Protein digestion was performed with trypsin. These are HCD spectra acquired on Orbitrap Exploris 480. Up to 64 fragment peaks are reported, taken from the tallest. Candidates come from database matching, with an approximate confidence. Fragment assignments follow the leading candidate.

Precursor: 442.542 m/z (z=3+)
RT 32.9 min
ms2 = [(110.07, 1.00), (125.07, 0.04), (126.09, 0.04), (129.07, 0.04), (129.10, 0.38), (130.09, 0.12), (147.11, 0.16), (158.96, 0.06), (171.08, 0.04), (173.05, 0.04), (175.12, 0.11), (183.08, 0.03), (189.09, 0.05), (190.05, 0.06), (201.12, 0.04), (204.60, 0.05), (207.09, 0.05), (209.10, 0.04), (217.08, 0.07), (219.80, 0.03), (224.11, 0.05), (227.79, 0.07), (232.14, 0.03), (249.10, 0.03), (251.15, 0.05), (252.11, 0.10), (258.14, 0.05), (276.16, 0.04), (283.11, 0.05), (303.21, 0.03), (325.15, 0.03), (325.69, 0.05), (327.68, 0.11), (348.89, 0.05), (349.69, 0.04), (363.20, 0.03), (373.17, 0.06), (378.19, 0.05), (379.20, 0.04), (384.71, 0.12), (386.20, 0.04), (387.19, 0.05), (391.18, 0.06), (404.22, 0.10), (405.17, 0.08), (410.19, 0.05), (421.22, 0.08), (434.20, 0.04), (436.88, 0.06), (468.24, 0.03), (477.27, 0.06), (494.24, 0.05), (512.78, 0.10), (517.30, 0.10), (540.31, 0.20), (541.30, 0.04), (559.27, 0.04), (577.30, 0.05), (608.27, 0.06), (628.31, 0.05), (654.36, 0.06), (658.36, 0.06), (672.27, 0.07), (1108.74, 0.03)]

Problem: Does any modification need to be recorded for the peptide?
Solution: Yes, report oxidation on M3.

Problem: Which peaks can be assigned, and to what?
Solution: [(110.07, "Imm-H"), (129.10, "y1-H2O"), (130.09, "y1-NH3"), (147.11, "y1"), (209.10, "internal-AH"), (224.11, "a2"), (251.15, "internal-HL"), (252.11, "b2"), (258.14, "y2-H2O"), (276.16, "y2"), (327.68, "y5²⁺"), (363.20, "y6²⁺"), (386.20, "y3-H2O"), (387.19, "y3-NH3"), (404.22, "y3"), (405.17, "b7²⁺"), (421.22, "parent-CH4SO³⁺"), (517.30, "y4"), (654.36, "y5"), (672.27, "b6")]

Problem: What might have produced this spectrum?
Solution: HNM(+15.99)TTAHLQEK (confidence 0.90)

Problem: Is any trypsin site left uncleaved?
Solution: None present.

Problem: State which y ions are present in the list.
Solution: y1, y2, y3, y4, y5 and y6.

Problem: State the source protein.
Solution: Zinc finger CCCH-type with G patch domain-containing protein (Zgpat, Q8VDM1), residues 467 to 477.

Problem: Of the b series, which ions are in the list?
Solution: b2, b6 and b7.